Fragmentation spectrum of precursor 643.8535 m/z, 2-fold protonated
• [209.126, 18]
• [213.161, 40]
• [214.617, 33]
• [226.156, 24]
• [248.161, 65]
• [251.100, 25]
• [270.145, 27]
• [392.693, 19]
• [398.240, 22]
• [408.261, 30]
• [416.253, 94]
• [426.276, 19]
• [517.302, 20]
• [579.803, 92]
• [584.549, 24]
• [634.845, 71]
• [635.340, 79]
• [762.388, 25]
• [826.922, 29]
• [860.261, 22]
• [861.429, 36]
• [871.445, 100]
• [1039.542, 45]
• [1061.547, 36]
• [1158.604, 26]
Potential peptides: {"KPK[Lactyl]SQETPATK": 0.75}
Precursor neutral mass: 1285.692 Da
Ion assignments: b2-NH3 at 209.126, b2 at 226.156, y2 at 248.161, TPA internal at 270.145, y4-H2O at 398.240, b3-H2O at 408.261, y4 at 416.253, b3 at 426.276, y5 at 517.302, y10 2+ at 579.803, prec-H2O 2+ at 634.845, prec-NH3 2+ at 635.340, y8 at 861.429, b7 at 871.445, b9 at 1039.542, y9 at 1061.547, y10 at 1158.604

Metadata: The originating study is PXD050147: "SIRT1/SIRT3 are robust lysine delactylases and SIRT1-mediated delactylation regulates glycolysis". The biological source of the sample is Homo sapiens. HepG2 cell lysates were digested in solution with trypsin. Peptides were enriched with pan anti-Kla or pan anti-Kac antibody beads in NETN buffer, eluted with 0.1% TFA, and analysed label-free on a Q Exactive HF. The sample: strain: HepG2; material: cells; health: hepatoblastoma; genotype: SIRT1 knockout; extract: lysine lactylation peptide enrichment (pan anti-Kla). The digesting enzyme was trypsin. The peptide ions were fragmented by HCD; the mass spectrometer was Q Exactive HF.